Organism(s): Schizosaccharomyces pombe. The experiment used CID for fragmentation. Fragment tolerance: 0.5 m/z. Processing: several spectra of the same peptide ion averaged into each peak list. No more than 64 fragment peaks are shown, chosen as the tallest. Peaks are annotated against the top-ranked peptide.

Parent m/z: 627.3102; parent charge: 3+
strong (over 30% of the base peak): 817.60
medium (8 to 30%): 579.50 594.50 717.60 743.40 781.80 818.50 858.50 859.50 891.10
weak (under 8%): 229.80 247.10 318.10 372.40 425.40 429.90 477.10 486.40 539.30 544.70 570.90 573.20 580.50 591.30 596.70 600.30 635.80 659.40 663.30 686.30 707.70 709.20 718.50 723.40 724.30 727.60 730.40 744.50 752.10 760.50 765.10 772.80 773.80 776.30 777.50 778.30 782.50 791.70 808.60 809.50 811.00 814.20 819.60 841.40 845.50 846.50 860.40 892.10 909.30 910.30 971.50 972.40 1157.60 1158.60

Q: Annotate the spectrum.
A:
  425.40 y3
  539.30 y4
  686.30 y5
  743.40 y6
  858.50 y7
  429.90 y7^2
  971.50 y8
  486.40 y8^2
  1157.60 y9
  579.50 y9^2
  635.80 y10^2
  717.60 y11^2
  781.80 y12^2
  817.60 y13^2
  891.10 y14^2
  594.50 y14^3
  247.10 b2
  318.10 b3
  723.40 b6
  724.30 b6 13C
  744.50 y6 13C
  859.50 y7 13C
  972.40 y8 13C
  1158.60 y9 13C

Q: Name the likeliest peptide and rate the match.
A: VM[Oxidation]AEYIWIDGFNHLR
Confidence: 99%
Other possibilities: nothing close

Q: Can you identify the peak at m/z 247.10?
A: The signal at m/z 247.10 corresponds to b2, namely the first 2 residues (VM), charge 1+.

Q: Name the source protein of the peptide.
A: Glutamine synthetase (gln1, Q09179), residues 28 to 42.

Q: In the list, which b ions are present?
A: b2, b3 and b6.

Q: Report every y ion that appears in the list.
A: y3, y4, y5, y6, y7, y8, y9, y10, y11, y12, y13 and y14.